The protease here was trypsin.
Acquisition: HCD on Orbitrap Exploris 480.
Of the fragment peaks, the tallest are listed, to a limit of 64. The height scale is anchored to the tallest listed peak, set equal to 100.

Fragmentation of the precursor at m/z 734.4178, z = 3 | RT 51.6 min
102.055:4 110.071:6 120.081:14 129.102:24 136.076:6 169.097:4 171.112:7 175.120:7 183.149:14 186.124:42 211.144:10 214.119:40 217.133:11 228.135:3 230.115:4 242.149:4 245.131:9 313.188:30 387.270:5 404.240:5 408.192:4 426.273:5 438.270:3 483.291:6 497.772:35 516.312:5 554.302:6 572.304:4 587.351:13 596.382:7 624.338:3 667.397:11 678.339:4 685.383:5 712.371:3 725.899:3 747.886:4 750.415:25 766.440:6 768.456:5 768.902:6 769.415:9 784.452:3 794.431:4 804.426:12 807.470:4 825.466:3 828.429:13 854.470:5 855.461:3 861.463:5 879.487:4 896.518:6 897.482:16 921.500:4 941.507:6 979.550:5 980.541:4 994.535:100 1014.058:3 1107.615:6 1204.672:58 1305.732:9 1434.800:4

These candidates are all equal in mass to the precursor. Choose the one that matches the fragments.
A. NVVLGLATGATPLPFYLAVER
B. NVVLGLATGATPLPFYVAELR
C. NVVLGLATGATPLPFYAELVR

NVVLGLATGATPLPFYAELVR, choice C.

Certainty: near certain, 99%
Ions assigned: 102.055 is imm E; 120.081 is imm F; 136.076 is imm Y; 171.112 is int. LG; 175.120 is y1; 183.149 is int. PL-CO; 186.124 is a2; 211.144 is int. PL; 214.119 is b2; 217.133 is int. PF-CO; 230.115 is int. ATG; 242.149 is int. GLA; 245.131 is int. PF; 313.188 is b3; 387.270 is y3; 408.192 is int. PFY; 426.273 is b4; 483.291 is b5; 497.772 is y8(2+); 516.312 is y4; 587.351 is y5; 596.382 is b6; 750.415 is y6; 768.456 is b8; 794.431 is y15-H2O(2+); 807.470 is b9-H2O; 879.487 is b10-NH3; 896.518 is b10; 897.482 is y7; 979.550 is b11-H2O; 980.541 is b11-NH3; 994.535 is y8; 1107.615 is y9; 1204.672 is y10; 1305.732 is y11; 1434.800 is b15-NH3